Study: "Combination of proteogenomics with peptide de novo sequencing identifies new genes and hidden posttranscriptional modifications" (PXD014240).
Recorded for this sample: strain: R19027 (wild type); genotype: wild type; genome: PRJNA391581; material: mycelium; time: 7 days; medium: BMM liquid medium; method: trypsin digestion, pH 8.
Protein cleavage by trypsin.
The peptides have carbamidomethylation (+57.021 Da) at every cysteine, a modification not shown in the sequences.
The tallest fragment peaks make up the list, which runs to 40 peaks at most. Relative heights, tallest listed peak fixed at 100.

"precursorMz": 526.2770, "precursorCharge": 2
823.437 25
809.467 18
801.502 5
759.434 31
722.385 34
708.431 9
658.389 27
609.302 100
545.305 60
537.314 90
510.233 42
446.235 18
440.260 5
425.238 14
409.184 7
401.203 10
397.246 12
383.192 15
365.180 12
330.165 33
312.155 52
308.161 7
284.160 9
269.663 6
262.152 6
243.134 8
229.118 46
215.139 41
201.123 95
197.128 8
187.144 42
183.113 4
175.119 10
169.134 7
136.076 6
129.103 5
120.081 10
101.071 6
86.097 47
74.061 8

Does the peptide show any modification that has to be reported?
The answer is yes: oxidation on M7.

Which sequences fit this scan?
DLTIVTM[+15.9949]SR
Conf.: very high, 99%
Also possible: none

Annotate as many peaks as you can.
- y1, 175.119
- y2, 262.152
- y3, 409.184
- y4, 510.233
- y5, 609.302
- y6, 722.385
- y7, 823.437
- b2, 229.118
- b3, 330.165
- y4-CH4SO, 446.235
- y5-CH4SO, 545.305
- y6-CH4SO, 658.389
- y7-CH4SO, 759.434
- b3-H2O, 312.155
- b4-H2O, 425.238
- a2, 201.123
- internal-LT-CO, 187.144
- internal-LT-H2O, 197.128
- internal-LT, 215.139
- imm. T, 74.061
- imm. L/I, 86.097

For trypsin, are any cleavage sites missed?
The peptide contains none.